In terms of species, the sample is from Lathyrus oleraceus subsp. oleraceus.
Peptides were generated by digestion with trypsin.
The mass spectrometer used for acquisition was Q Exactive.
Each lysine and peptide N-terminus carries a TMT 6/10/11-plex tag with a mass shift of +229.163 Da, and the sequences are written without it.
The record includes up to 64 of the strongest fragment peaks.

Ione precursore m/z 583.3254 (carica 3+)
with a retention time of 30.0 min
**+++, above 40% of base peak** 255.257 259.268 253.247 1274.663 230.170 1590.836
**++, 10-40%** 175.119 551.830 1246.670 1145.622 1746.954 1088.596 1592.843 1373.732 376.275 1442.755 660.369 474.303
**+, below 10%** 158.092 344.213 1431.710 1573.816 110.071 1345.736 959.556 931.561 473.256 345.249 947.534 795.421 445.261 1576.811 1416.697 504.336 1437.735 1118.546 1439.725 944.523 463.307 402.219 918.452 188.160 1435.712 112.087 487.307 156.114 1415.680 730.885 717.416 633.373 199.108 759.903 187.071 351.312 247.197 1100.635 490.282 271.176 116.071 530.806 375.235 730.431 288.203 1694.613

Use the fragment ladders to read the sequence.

The neutral mass calculated from the precursor m/z 583.3254 and charge 3+ is 1746.954 Da.

y ions read from the C-terminal end; the starting point is water plus a proton (19.018):
y1 175.119: +156.101 = R
y2 288.203: +113.084 = L/I
y3 375.235: +87.032 = S
y4 474.303: +99.068 = V
y(n) 660.369: +186.066 = a mass that would fit W, or A + D, or E + G
y(n) 918.452: +258.083 = a mass that would fit E + E
Remaining mass between the last y ion and MH+: 829.51 = a stretch that the mass alone does not identify

b ladder as read from the N-terminus, with a proton (1.007) as the base:
b1 344.213: +343.206 = N with the terminal +229.16
b2 473.256: +129.043 = E
b4 959.556: +486.300 = a mass that would fit E + K(+229.16)
b5 1088.596: +129.040 = E
b6 1145.622: +57.026 = G
b7 1274.663: +129.041 = E
b8 1373.732: +99.069 = V
Step from the final b ion to the whole peptide (MH+ - H2O): 356.22 = a stretch that the mass alone does not identify

Given the precursor mass, the b ion at 473.256 and the y ion at 918.452 break bonds that are 357.26 apart: K(+229.16)
Given the precursor mass, the b ion at 959.556 and the y ion at 918.452 break bonds that are 129.04 apart: E

The sequence assigned to this spectrum is NEKEEGEVSIR, and its computed mass is 1746.952 Da. The steps do not tell L from I, so the letters chosen there are not shown by the ladders.

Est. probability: 99%
Explained peaks: 175.119: y(1), 288.203: y(2), 375.235: y(3), 474.303: y(4), 660.369: y(6), 918.452: y(8), 344.213: b(1), 473.256: b(2), 959.556: b(4), 1088.596: b(5), 1145.622: b(6), 1274.663: b(7), 1373.732: b(8), 730.885: b(9) 2+, 158.092: y(1)-NH3, 271.176: y(2)-NH3, 1442.755: b(9)-H2O, 445.261: a(2), 931.561: a(4), 1246.670: a(7), 1345.736: a(8), 112.087: Imm-R-NH3, 230.170: tag ion